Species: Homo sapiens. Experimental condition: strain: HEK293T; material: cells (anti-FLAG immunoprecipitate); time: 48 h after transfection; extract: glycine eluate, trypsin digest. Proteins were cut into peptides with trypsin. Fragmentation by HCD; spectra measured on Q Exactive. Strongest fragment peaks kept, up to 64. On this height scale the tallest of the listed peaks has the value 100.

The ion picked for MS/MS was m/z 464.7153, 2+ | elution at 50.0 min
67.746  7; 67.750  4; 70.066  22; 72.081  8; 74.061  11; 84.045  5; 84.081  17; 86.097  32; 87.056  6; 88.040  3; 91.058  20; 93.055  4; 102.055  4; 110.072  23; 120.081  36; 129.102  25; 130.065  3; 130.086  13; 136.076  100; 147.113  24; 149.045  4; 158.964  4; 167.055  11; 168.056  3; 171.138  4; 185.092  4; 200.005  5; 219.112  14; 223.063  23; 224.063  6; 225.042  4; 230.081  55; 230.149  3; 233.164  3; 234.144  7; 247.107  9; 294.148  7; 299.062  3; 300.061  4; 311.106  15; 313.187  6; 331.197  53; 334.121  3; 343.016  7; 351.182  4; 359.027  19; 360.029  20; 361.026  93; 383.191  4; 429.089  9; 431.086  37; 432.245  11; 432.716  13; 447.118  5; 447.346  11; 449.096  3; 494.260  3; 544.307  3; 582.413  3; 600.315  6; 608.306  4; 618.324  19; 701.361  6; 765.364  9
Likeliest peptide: YM(ox)WTPSK
Match confidence: 99%
Modified residues: oxidation on M2
Elemental formula: C43H61N9O12S
Organism: Homo sapiens
Peak annotations: y_1 (147.113); y_2 (234.144); y_3 (331.197); y_4 (432.245); y_5 (618.324); y_6 (765.364); b_2 (311.106); y_1-H2O (129.102); y_1-NH3 (130.086); y_3-H2O (313.187); y_5-H2O (600.315); y_6-CH4SO (701.361); b_2-CH4SO (247.107); prec-CH4SO(2+) (432.716); immonium P (70.066); immonium T (74.061); immonium K-NH3 (84.081); immonium Y (136.076)